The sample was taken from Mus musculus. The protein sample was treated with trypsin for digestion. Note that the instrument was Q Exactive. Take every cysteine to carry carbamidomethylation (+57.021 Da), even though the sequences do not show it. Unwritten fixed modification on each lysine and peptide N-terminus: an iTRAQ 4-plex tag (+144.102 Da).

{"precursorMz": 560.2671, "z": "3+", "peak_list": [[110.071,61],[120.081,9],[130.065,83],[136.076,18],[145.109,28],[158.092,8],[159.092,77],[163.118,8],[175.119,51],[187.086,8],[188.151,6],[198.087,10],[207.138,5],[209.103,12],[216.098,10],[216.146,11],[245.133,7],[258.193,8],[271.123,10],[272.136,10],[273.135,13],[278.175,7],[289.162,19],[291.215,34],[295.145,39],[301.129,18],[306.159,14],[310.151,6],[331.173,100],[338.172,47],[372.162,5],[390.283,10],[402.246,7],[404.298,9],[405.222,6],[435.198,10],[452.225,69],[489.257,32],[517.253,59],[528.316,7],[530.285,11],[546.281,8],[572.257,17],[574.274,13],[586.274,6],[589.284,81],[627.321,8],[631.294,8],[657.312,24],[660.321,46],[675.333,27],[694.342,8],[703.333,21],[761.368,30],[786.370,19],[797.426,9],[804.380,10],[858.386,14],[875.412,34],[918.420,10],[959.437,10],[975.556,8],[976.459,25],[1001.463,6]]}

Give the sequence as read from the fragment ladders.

The precursor m/z of 560.2671 at charge 3+ translates to a neutral mass of 1677.779 Da.

From the C-terminus, the y series, with water plus one proton (19.018) as its origin:
y1 175.119: +156.101 = R
y2 289.162: +114.043 = N
y3 452.225: +163.063 = Y
y4 589.284: +137.059 = H
y5 660.321: +71.037 = A
y6 761.368: +101.047 = T
y7 875.412: +114.044 = N
y8 976.459: +101.047 = T
Gap between the last y ion and the whole peptide (MH+): 702.33 = residues left unassigned

b ions in order from the N-terminus, measured from a proton (1.007):
b1 216.146: +215.139 = A with the terminal +144.10
b2 331.173: +115.027 = D
b3 517.253: +186.080 = W
b4 703.333: +186.080 = W
b5 804.380: +101.047 = T
b6 918.420: +114.040 = N

The assignment is ADWWTNTAHYNR, and calculation gives its mass as 1677.777 Da.

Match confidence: 99%
Labelled peaks: y1 175.12, y2 289.16, y3 452.23, y4 589.28, y4++ 295.15, y5 660.32, y6 761.37, y7 875.41, y8 976.46, b1 216.15, b2 331.17, b3 517.25, b4 703.33, b5 804.38, b6 918.42, y1-NH3 158.09, y2-NH3 272.14, y3-NH3 435.20, y4-NH3 572.26, y7-NH3 858.39, y8-NH3 959.44, b5-H2O 786.37, b7-H2O 1001.46, a1 188.15, a3 489.26, a4 675.33, internal-TN-H2O 198.09, internal-AH 209.10, internal-TN 216.10, internal-HY-CO 273.14, internal-HY 301.13, internal-TAH 310.15, imm H 110.07, imm Y 136.08, imm W 159.09, cleaved tag 145.11